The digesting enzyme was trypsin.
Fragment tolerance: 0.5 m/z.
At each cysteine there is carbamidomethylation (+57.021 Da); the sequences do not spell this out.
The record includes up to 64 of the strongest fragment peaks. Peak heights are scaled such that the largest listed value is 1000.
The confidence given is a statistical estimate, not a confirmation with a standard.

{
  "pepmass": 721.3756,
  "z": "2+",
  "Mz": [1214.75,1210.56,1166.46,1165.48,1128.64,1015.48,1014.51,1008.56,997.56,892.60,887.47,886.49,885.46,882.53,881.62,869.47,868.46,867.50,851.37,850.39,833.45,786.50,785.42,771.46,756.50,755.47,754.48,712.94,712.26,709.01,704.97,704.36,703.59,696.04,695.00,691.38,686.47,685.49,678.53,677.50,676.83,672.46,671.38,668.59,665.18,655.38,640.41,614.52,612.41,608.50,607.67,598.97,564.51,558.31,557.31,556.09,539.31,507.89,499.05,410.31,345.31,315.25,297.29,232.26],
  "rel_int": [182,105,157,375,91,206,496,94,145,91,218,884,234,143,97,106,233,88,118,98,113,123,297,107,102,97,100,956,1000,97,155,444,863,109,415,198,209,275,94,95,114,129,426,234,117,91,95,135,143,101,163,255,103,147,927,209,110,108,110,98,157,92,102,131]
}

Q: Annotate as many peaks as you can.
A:
ion	m/z
y2+ +GR	232.26
y3+ +L	345.31
y5+ +PD	557.31
y6+ +N	671.38
y7+ +N	785.42
y8+ +T	886.49
y9+ +Q	1014.51
y9++	507.89
y10++ +L	564.51
y11+ +S	1214.75
b3+ +LNS	315.25
b7+	771.46
b8+ +N	885.46
b11+ +PDL	1210.56
b4-H2O+	410.31
b6-NH3+	640.41
b7-NH3+	754.48
b8-H2O+	867.50
b5-NH3+ or y5-H2O+	539.31
b8-NH3+ or y8-H2O+	868.46
precursor-H2O++	712.26
y5+ 13C	558.31
y6+ 13C	672.46
y7+ 13C	786.50
y8+ 13C	887.47
y9+ 13C	1015.48

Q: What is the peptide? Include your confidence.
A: LNSLQTNNPDLGR
ID confidence: 0.99

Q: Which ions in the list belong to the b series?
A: b3, b7, b8 and b11.

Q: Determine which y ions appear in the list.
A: y2, y3, y5, y6, y7, y8, y9, y10 and y11.

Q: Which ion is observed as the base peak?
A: m/z: 712.26 | Ion: precursor-H2O++ | Description: the whole peptide after loss of water